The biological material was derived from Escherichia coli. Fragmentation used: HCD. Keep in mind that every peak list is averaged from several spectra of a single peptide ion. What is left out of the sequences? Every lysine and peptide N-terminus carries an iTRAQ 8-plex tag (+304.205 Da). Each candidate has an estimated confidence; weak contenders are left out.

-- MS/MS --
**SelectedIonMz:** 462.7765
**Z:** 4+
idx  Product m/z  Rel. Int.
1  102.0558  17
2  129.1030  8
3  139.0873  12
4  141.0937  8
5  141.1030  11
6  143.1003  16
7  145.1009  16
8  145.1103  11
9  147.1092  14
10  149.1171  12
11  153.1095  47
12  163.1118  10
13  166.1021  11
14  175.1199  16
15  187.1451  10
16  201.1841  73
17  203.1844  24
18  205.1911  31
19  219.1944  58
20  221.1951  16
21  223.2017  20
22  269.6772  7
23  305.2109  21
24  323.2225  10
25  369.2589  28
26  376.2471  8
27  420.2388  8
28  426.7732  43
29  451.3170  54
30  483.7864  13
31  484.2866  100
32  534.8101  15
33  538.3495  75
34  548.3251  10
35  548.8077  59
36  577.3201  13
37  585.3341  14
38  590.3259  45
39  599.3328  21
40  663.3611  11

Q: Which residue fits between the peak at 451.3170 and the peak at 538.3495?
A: A residue mass of 87.0320, that of serine (S), matches the observed gap of 87.0325.

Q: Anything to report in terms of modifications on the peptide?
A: No, none.

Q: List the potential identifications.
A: KDDETLSK, probability 0.99

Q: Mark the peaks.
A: 451.3170 is y1, 538.3495 is y2, 269.6772 is y2^2, 369.2589 is b1^2, 426.7732 is b2^2, 484.2866 is b3^2, 548.8077 is b4^2, 599.3328 is b5^2, 590.3259 is b5-18^2, 102.0558 is immonium E, 305.2109 is whole tag

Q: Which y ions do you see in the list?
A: y1 and y2.